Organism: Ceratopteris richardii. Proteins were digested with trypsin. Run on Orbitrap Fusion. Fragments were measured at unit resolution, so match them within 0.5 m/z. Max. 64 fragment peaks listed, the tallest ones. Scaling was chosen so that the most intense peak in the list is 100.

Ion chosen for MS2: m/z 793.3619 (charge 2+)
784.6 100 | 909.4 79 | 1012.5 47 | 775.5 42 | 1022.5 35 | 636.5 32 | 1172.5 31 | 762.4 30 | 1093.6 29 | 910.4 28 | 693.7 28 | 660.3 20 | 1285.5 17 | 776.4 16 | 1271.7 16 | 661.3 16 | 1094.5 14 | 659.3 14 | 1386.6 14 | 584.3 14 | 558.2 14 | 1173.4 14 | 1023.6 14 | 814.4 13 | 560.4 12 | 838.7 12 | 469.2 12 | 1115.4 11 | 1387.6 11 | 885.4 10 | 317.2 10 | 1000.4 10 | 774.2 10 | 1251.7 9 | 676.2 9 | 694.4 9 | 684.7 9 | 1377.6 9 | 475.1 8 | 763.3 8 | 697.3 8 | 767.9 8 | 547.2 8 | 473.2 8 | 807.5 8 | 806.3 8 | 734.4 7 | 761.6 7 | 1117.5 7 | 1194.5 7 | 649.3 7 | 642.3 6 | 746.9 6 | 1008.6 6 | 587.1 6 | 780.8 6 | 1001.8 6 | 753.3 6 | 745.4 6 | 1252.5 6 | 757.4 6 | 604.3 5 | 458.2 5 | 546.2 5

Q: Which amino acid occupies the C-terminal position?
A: Residue: arginine (R).

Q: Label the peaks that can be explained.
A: 469.2 y3, 584.3 y4, 697.3 y5, 885.4 y7, 1000.4 y8, 1115.4 y9, 1172.5 y10, 1285.5 y11, 1386.6 y12, 693.7 y12++, 1117.5 b11, 558.2 a6 or y9++, 784.6 parent-H2O++, 1173.4 y10 13C, 1387.6 y12 13C

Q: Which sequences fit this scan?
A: AQTLGDDSTLDFM(ox)R (confidence 0.99)

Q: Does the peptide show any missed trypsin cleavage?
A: Missed sites: 0.

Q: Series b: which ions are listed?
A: b11.